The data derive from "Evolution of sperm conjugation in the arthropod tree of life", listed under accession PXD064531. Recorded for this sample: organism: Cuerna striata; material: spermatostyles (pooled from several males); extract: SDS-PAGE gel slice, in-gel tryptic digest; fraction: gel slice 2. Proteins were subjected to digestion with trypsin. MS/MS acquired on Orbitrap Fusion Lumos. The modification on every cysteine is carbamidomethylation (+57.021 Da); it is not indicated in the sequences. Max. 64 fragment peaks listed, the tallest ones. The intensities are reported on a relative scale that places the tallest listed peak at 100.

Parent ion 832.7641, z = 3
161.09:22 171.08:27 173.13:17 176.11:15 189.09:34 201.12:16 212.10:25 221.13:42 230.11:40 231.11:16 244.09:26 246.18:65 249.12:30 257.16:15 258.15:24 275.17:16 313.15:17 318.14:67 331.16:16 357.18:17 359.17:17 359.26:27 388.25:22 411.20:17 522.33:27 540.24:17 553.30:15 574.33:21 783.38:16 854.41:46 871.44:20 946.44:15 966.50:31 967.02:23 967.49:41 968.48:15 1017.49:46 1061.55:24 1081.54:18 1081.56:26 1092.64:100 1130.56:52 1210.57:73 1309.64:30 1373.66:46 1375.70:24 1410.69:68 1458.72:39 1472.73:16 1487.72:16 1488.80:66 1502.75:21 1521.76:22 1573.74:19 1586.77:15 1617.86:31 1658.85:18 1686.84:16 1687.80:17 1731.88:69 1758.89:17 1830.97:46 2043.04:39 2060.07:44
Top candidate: STFTQTVNELASRPQNAEYLVK, high, 99%
Mods: none | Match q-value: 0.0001 | Precursor neutral mass: 2495.270 Da
Ions assigned:
y2 +VK	246.18
y3 +L	359.26
y4 +Y	522.33
y9	1061.55
y13	1488.80
y14 +E	1617.86
y15 +N	1731.88
y16 +V	1830.97
y17++ +T	966.50
y18 +Q	2060.07
b2 +ST	189.09
y18-NH3	2043.04
b2-H2O	171.08
b3-H2O	318.14
a2	161.09
int. TQT-H2O	313.15
int. TQT	331.16
int. NEL	357.18
int. PQNA	411.20
int. PQNAE	540.24